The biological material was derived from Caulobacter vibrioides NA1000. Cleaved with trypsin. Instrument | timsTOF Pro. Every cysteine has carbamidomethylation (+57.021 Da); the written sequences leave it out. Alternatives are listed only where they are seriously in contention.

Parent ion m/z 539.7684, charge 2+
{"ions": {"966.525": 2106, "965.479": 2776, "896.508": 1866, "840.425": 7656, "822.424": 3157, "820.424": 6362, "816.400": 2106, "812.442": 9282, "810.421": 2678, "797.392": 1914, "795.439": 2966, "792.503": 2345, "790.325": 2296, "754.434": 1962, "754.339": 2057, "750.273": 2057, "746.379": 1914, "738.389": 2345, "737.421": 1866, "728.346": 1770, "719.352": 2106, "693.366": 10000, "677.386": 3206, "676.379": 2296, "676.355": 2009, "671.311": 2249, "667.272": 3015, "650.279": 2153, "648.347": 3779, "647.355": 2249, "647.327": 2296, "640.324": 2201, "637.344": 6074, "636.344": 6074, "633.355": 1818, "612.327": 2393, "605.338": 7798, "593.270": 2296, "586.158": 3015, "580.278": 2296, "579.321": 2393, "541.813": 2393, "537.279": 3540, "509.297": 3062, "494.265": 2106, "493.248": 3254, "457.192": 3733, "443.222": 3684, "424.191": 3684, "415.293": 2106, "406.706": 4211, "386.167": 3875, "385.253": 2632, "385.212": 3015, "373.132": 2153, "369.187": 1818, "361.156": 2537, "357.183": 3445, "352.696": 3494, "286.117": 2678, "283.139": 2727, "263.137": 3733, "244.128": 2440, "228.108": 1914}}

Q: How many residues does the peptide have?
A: Length: 10 residues.

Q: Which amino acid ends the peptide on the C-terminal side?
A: It is glycine (G).

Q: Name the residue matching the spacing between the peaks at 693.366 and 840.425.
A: That is a gap of 147.059, so it matches phenylalanine (F) (residue mass 147.068).

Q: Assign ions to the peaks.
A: y_3 +FYG at 386.167, b_4 at 424.191, b_5 +L at 537.279, b_6 +V at 636.344, b_7 +G at 693.366, b_8 +F at 840.425, y_7-H2O at 738.389, b_8-H2O at 822.424, b_9-H2O++ at 493.248, a_8 at 812.442

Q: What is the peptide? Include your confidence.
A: AHNTLVGFYG
Certainty: 0.98

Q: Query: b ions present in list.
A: b4, b5, b6, b7 and b8.

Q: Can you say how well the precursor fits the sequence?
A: The error is -1.9 ppm relative to the theoretical m/z of 539.7694.

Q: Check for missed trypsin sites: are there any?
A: None present.